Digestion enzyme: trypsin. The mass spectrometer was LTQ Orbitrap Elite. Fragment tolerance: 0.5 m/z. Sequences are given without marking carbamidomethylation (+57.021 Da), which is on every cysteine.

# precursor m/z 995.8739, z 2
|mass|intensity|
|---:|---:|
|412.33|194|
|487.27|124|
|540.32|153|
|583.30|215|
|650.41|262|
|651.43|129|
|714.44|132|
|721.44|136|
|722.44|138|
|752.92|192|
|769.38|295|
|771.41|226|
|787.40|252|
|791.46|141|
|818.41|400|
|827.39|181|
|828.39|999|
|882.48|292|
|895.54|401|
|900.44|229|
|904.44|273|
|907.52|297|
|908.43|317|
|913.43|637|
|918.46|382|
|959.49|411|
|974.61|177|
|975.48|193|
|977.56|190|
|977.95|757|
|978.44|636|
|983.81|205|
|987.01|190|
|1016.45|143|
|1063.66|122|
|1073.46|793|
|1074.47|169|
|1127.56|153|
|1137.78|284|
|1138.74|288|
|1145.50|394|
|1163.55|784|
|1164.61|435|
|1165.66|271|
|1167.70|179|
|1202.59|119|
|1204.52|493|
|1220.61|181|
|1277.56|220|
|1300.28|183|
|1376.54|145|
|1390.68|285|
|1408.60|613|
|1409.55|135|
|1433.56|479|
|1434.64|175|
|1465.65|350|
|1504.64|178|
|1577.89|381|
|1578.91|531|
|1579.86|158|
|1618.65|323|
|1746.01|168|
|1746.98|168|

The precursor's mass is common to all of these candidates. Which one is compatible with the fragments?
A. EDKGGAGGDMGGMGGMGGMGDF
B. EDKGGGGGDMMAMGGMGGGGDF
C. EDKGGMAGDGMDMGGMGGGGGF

Best fit: A
Totals of matched b and y ions: 24 for A, 8 for B and 10 for C.

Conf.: confident
Marked peaks: [(412.33, "b4-H2O"), (487.27, "b5"), (540.32, "b6-H2O"), (583.30, "y6"), (714.44, "y7"), (769.38, "b9-H2O"), (771.41, "y8"), (787.40, "b9"), (827.39, "b19(2+)"), (828.39, "y9"), (900.44, "b10-H2O"), (913.43, "b21(2+)"), (918.46, "b10"), (959.49, "y10"), (975.48, "b11"), (987.01, "p-H2O(2+)"), (1016.45, "y11"), (1073.46, "y12"), (1074.47, "y12 iso1"), (1145.50, "b13-H2O"), (1163.55, "b13"), (1164.61, "b13 iso1"), (1202.59, "b14-H2O"), (1204.52, "y13"), (1220.61, "b14"), (1277.56, "b15"), (1376.54, "y15"), (1390.68, "b16-H2O"), (1408.60, "b16"), (1409.55, "b16 iso1"), (1433.56, "y16"), (1434.64, "y16 iso1"), (1465.65, "b17"), (1504.64, "y17"), (1618.65, "y19")]